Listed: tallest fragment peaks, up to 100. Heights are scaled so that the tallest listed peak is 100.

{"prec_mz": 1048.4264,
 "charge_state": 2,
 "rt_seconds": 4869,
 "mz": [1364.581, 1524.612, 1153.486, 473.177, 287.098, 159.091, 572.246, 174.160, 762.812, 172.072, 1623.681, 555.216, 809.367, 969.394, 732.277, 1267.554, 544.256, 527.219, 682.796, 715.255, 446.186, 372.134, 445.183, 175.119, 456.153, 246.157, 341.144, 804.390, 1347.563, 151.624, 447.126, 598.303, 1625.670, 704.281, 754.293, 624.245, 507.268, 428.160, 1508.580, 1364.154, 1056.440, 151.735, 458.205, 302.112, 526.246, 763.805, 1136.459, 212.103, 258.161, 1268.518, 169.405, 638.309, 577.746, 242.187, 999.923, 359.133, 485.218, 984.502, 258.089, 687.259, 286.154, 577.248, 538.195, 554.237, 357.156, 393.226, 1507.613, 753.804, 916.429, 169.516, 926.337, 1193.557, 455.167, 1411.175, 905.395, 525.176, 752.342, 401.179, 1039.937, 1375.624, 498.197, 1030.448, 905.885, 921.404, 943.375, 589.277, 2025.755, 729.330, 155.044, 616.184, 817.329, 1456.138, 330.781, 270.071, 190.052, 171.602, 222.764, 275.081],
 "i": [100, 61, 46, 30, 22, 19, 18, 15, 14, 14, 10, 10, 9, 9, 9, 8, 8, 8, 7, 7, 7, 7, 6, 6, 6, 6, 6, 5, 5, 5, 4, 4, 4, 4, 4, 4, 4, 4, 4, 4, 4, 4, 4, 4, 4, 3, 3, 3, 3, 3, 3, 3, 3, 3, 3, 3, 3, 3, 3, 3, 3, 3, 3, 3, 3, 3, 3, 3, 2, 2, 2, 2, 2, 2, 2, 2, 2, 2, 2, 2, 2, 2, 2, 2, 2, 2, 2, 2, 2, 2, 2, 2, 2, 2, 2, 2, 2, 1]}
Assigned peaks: 175.12 y1 +R; 246.16 y2 +A; 393.23 y3 +F; 507.27 y4 +N; 638.31 y5 +M; 752.34 y6 +N; 809.37 y7 +G; 969.39 y8 +C[+57.0215]; 1056.44 y9 +S; 1153.49 y10 +P; 577.25 y10^2; 1364.58 y12 +PN; 682.80 y12^2; 1524.61 y13 +C[+57.0215]; 762.81 y13^2; 1623.68 y14 +V; 905.40 y15^2 +W; 172.07 b2 +NG; 287.10 b3 +D; 473.18 b4 +W; 572.25 b5 +V; 732.28 b6 +C[+57.0215]; 943.38 b8 +PN; 1136.46 y10-NH3; 1347.56 y12-NH3; 753.80 y13-H2O^2; 754.29 y13-NH3^2; 155.04 b2-NH3; 270.07 b3-NH3; 455.17 b4-H2O; 456.15 b4-NH3; 554.24 b5-H2O; 555.22 b5-NH3; 715.26 b6-NH3; 926.34 b8-NH3; 445.18 a4; 704.28 a6; 212.10 internal-PN; 258.09 internal-C[+57.0215]P; 258.16 internal-WV-CO; 286.15 internal-WV; 302.11 internal-DW; 357.16 internal-VC[+57.0215]P; 359.13 internal-GDW; 372.13 internal-C[+57.0215]PN; 401.18 internal-DWV; 446.19 internal-WVC[+57.0215]; 458.21 internal-GDWV; 159.09 imm W; 577.75 y10^2 M+1
Best match: NGDWVC[+57.0215]PNPSC[+57.0215]GNMNFAR
Chance of being right: 0.99
Modified residues: carbamidomethylation on C6 and carbamidomethylation on C11
Precursor mass error: -3.6 ppm
Matched intensity: 76%
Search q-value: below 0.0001
Measured neutral mass: 2094.838 Da
Order taken from the database: N1-G2, P7-N8

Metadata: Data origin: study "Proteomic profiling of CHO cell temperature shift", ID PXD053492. Sample origin: Cricetulus griseus. Sample conditions: strain: CHO-K1 (monoclonal antibody producing); material: cells; medium: SFM-II; treatment: 37 °C (no shift). The protease here was trypsin. Data were collected with HCD fragmentation on Orbitrap Eclipse.